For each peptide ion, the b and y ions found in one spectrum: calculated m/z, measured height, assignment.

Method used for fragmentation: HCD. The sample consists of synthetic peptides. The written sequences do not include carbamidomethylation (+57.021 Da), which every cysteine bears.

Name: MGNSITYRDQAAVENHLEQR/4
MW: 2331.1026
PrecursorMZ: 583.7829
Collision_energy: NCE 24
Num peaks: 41
175.119 1 y1
189.069 10 b2
303.112 6 b3
303.178 5 y2
341.685 2 y5^2+
390.144 5 b4
398.707 4 y6^2+
432.220 2 y3
432.221 2 y11^3+
462.224 1 b8^2+
463.228 1 y7^2+
503.228 2 b5
512.762 2 y8^2+
519.737 1 b9^2+
522.597 3 y13^3+
545.304 4 y4
548.281 4 y9^2+
576.952 10 y14^3+
596.609 1 b16^3+
604.276 1 b6
610.634 51 y15^3+
619.285 1 b11^2+
634.304 1 b17^3+
647.829 1 y11^2+
648.329 29 y16^3+
654.804 1 b12^2+
677.340 30 y17^3+
682.363 2 y5
704.338 1 b13^2+
705.342 1 y12^2+
715.354 36 y18^3+
734.361 100 y19^3+
768.859 1 b14^2+
796.406 2 y6
864.924 1 y14^2+
915.448 2 y15^2+
925.449 2 y7
950.952 1 b17^2+
971.990 1 y16^2+
1015.506 1 y17^2+
1024.517 1 y8

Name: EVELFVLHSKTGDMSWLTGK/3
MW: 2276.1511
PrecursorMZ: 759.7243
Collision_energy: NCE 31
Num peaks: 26
147.113 24 y1
204.134 39 y2
229.118 67 b2
305.182 66 y3
358.161 52 b3
418.266 32 y4
471.245 15 b4
604.345 17 y5
612.308 4 y11^2+
618.313 3 b5
655.824 17 y12^2+
691.377 23 y6
717.382 4 b6
724.354 76 y13^2+
780.896 65 y14^2+
822.418 32 y7
830.430 70 y15^2+
903.964 100 y16^2+
937.445 5 y8
960.506 60 y17^2+
994.466 33 y9
1025.027 83 y18^2+
1095.514 39 y10
1223.609 15 y11
1310.641 33 y12
1447.700 7 y13

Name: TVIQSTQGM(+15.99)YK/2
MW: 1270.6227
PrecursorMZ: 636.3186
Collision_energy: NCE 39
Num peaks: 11
147.113 11 y1
201.123 100 b2
310.176 27 y2
314.207 6 b3
457.212 14 y3
514.233 31 y4
642.292 9 y5
743.339 12 y6
830.371 34 y7
958.430 8 y8
1071.514 5 y9

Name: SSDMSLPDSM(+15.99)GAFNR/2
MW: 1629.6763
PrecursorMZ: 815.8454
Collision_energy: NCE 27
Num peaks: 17
175.071 1 b2
175.119 1 y1
289.162 2 y2
290.098 18 b3
421.139 4 b4
436.230 3 y3
505.722 11 y9^2+
508.171 7 b5
562.264 4 y10^2+
564.289 4 y5
621.255 6 b6
711.324 1 y6
798.356 7 y7
913.383 3 y8
1010.436 100 y9
1123.520 9 y10
1210.552 10 y11

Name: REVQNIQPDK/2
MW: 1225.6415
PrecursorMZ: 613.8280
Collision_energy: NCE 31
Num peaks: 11
147.113 32 y1
262.140 10 y2
314.164 7 b5^2+
359.193 100 y3
370.706 6 b6^2+
487.251 9 y4
513.278 7 b4
627.321 19 b5
740.405 28 b6
868.464 99 b7
1080.543 13 b9

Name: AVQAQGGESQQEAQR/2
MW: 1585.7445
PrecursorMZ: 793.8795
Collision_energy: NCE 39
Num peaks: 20
171.113 37 b2
175.119 35 y1
299.171 62 b3
303.178 15 y2
370.208 17 b4
374.215 37 y3
498.267 1 b5
503.257 20 y4
555.289 1 b6
631.316 18 y5
741.353 3 b8
759.374 12 y6
828.385 3 b9
846.406 51 y7
975.449 11 y8
1032.470 30 y9
1089.492 100 y10
1217.551 36 y11
1288.588 44 y12
1416.646 3 y13

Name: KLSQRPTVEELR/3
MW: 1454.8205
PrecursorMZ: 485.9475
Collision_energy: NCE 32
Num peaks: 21
175.119 8 y1
242.186 2 b2
288.203 19 y2
307.193 1 b5^2+
406.243 1 b7^2+
417.246 3 y3
422.232 1 y7^2+
455.777 1 b8^2+
500.283 2 y8^2+
520.298 1 b9^2+
546.288 3 y4
564.312 5 y9^2+
584.820 3 b10^2+
607.828 96 y10^2+
641.362 1 b11^2+
645.357 2 y5
664.370 100 y11^2+
746.404 1 y6
843.457 8 y7
1039.589 1 b9
1168.632 1 b10

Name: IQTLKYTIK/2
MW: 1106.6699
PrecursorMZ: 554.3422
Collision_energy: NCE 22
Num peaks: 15
147.113 23 y1
242.150 51 b2
260.197 3 y2
343.198 8 b3
361.245 5 y3
433.771 7 y7^2+
456.282 3 b4
497.800 36 y8^2+
524.308 8 y4
652.403 10 y5
765.487 13 y6
848.488 9 b7
866.535 100 y7
961.572 16 b8
994.593 4 y8